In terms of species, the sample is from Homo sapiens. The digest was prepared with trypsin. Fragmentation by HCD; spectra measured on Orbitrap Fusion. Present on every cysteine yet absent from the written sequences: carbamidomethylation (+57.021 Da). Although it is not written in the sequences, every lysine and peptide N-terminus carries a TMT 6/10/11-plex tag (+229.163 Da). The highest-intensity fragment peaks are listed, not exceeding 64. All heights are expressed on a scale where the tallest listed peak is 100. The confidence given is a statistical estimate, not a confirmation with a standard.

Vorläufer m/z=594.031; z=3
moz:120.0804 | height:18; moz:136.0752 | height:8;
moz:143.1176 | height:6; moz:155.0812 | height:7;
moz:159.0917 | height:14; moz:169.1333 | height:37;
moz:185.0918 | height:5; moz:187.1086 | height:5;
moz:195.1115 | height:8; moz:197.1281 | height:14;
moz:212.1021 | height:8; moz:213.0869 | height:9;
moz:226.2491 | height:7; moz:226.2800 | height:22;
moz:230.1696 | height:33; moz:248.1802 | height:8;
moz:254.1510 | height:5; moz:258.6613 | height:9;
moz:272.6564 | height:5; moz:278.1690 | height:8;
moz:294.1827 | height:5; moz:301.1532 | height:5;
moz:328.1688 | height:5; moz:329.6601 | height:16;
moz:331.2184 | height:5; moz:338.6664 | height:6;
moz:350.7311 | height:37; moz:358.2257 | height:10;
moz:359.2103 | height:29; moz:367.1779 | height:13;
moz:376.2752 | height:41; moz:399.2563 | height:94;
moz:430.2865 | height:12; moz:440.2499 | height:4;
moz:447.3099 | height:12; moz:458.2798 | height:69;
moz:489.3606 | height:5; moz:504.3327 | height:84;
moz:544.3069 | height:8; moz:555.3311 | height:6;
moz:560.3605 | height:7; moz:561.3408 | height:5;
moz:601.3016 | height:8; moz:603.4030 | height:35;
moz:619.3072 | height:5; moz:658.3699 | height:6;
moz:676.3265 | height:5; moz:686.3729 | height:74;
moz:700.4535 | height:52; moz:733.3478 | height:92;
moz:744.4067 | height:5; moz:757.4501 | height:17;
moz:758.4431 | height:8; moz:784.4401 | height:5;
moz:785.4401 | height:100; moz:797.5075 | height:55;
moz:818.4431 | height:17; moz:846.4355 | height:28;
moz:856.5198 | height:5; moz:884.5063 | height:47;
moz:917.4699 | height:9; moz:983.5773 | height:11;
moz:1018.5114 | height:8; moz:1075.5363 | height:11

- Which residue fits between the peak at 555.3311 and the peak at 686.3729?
  A residue mass of 131.0405, that of methionine (M), matches the observed gap of 131.0418.

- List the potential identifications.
  EVPMVVVPPVGAK
Confidence in the match: 99%

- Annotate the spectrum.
  376.2752 = y1; 447.3099 = y2; 504.3327 = y3; 603.4030 = y4; 700.4535 = y5; 350.7311 = y5^2+; 797.5075 = y6; 399.2563 = y6^2+; 359.2103 = b1; 458.2798 = b2; 555.3311 = b3; 686.3729 = b4; 785.4401 = b5; 884.5063 = b6; 983.5773 = b7; 331.2184 = a1; 430.2865 = a2; 757.4501 = a5; 856.5198 = a6; 169.1333 = int(VP-28); 195.1115 = int(PP); 197.1281 = int(VP); 254.1510 = int(PVG); 294.1827 = int(VPP); 328.1688 = int(VPM); 230.1696 = tag ion